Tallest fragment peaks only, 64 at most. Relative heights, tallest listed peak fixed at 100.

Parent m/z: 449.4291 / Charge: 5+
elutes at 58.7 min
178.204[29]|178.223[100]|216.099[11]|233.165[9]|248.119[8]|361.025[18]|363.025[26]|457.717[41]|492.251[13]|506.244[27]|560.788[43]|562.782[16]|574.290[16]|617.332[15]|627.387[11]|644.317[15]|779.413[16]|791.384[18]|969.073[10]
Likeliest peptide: HK[+114.0429]GHPQDPLLSQFSAMAHK (prob. 0.90)
Chemical formula: C98H151N31O28S; Mass error: +1.1 ppm; Bonds covered: 6 of 18; Species: Homo sapiens
Ions assigned: 457.717 [b7 2+], 506.244 [b8 2+], 562.782 [b9 2+], 574.290 [b4], 644.317 [y6], 791.384 [y7]

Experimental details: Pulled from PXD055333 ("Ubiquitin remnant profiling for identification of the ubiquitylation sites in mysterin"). Organism: Homo sapiens. Experimental condition: strain: HEK293T; material: cells; genotype: mysterin RING finger and ATPase mutant (H4014N/K2426A/K2775A) overexpression; extract: K-ε-GG ubiquitin remnant peptide enrichment. The peptides result from digestion with trypsin. Which instrument and fragmentation? Orbitrap Fusion Lumos and HCD.